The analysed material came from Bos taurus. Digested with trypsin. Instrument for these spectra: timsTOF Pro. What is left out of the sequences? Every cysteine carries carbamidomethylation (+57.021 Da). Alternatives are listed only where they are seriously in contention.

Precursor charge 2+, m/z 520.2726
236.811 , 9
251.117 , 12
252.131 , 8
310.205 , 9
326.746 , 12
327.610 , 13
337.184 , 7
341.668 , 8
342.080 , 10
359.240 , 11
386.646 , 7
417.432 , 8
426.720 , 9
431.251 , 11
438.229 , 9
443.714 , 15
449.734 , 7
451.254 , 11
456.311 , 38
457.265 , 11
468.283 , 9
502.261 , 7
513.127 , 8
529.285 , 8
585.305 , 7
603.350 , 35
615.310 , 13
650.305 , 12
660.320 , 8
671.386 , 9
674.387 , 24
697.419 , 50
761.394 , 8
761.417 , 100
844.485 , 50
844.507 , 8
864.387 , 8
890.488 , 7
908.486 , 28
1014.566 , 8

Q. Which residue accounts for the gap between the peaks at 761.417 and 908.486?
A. Here the gap is 147.069, a match for phenylalanine (F) with its residue mass of 147.068.

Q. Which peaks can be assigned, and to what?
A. 456.31 y4, 603.35 y5, 674.39 y6, 761.42 y7, 908.49 y8, 697.42 y7-CH4SO, 844.49 y8-CH4SO, 251.12 a2

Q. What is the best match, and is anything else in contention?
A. MFSAM[Oxidation]PVIK [fairly high, 90%]

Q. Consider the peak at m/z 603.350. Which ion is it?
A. What appears at m/z 603.350 is y5, namely the last 5 residues (MPVIK), charge 1+.

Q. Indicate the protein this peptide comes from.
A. Growth arrest-specific protein 6 (GAS6, A0A3Q1MAA6), residues 295 to 303.

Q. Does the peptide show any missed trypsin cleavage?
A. Count: 0.